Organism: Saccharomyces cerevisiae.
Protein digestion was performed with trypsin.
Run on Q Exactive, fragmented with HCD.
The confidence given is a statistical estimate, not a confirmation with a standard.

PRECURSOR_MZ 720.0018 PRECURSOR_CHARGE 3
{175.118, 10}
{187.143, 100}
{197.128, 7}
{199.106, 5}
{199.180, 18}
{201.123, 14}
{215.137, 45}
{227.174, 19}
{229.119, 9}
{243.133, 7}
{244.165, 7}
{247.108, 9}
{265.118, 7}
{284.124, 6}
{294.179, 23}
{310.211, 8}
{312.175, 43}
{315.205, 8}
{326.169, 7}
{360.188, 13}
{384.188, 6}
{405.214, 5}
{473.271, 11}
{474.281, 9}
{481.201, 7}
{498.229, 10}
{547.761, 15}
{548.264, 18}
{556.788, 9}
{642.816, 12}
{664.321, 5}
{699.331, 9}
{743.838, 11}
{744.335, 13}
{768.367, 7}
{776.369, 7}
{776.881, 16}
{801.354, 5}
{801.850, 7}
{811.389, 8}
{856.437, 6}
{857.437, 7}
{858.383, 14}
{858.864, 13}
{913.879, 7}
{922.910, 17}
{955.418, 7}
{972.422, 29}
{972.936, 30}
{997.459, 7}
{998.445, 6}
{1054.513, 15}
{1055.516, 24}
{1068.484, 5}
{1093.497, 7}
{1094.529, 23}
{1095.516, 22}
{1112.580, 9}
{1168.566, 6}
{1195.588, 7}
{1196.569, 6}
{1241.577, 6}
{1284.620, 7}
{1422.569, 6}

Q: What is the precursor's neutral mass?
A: Evaluating 3 × (m/z − 1.00728) gives 2156.984 Da.

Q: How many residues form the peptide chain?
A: Residue count: 19.

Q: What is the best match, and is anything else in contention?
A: TIVENDSDGDGRLSFEEFK [99%]

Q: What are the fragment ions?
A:
m/z 294.179: y2
m/z 699.331: y5
m/z 1112.580: y9
m/z 556.788: y9^2
m/z 1284.620: y11
m/z 642.816: y11^2
m/z 743.838: y13^2
m/z 801.354: y14^2
m/z 858.383: y15^2
m/z 922.910: y16^2
m/z 972.422: y17^2
m/z 215.137: b2
m/z 405.214: y3-H2O
m/z 768.367: y6-H2O
m/z 913.879: y16-H2O^2
m/z 197.128: b2-H2O
m/z 187.143: a2
m/z 744.335: y13^2 M+1
m/z 801.850: y14^2 M+1

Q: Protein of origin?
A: Calcineurin subunit B (CNB1, P25296), residues 139 to 157.